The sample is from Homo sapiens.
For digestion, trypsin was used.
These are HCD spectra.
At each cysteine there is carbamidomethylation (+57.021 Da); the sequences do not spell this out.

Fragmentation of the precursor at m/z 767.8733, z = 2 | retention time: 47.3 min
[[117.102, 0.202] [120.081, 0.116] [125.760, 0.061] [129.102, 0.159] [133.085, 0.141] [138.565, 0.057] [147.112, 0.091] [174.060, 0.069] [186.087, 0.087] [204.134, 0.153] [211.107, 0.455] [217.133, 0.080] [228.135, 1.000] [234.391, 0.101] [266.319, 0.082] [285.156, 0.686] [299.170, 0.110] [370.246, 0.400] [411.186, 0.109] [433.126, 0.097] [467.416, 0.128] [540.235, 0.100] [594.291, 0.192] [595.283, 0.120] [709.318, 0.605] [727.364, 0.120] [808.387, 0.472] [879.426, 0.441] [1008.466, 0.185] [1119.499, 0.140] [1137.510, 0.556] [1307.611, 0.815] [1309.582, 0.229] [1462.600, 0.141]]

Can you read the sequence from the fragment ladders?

From precursor m/z 767.8733 and charge 2+, the neutral mass comes to 1533.732 Da.

y series from the C-terminal end, starting value H2O + H+ (19.018):
y1 147.112: +128.094 = K
y2 204.134: +57.022 = G
y ion 594.291: +390.157 = an unassigned stretch
y ion 709.318: +115.027 = D
y ion 808.387: +99.069 = V
y ion 879.426: +71.039 = A
y ion 1008.466: +129.040 = tentatively E
y ion 1137.510: +129.044 = E
y ion 1307.611: +170.101 = a gap consistent with A + V, or G + L/I
Difference between MH+ and the last y ion: 227.13 = a gap consistent with A + R, or L/I + N, or Q + V

The b ions, taken from the N-terminus, build up from a proton (1.007):
b2 228.135: +227.128 = a gap consistent with A + R, or L/I + N, or Q + V
b3 285.156: +57.021 = G
b ion 727.364: +442.208 = an unassigned stretch

Across the two ladders, b 285.156 to the complement of y 1137.510: 113.08 = L/I

What the steps support is (227.128 Da)GLE(129.040 Da)AVD(390.157 Da)GK; they leave the rest open. Any L could be I.

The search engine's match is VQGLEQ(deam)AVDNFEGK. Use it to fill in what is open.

Gap 227.128 -> VQ (227.127)
Gap 129.040 -> Q(deam) (129.043)
Gap 390.157 -> NFE (390.154)
The peptide's calculated mass is 1533.731 Da.

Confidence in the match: 99%
Fragment matches:
mz,ion
228.135,b2
1307.611,y12
285.156,b3
709.318,y6
1137.510,y10
808.387,y7
211.107,b2-NH3
879.426,y8
594.291,y5
1008.466,y9
129.102,y1-H2O
204.134,y2
1119.499,y10-H2O
727.364,b7
120.081,immonium F
299.170,internal QGL
147.112,y1
186.087,internal QG